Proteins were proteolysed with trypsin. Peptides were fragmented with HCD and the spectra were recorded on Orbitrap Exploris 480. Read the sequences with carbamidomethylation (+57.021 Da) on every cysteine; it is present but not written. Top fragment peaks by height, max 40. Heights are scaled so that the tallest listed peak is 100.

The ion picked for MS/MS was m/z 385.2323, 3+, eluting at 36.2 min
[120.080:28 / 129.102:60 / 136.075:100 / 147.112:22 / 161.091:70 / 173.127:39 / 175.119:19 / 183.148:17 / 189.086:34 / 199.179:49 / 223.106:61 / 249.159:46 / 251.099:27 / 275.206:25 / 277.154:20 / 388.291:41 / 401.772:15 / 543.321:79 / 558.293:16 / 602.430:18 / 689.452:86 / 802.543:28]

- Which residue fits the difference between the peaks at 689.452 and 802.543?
  With a residue mass of 113.084, leucine or isoleucine (L/I) matches the gap of 113.091.

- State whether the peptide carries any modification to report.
  Modifications to report: none.

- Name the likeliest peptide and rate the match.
  TSYLSTILKK, 99%

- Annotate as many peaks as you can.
  129.102 = y1-H2O; 136.075 = imm. Y; 147.112 = y1; 161.091 = a2; 189.086 = b2; 249.159 = int YL-CO; 275.206 = y2; 277.154 = int YL; 388.291 = y3; 401.772 = y7^2+; 689.452 = y6; 802.543 = y7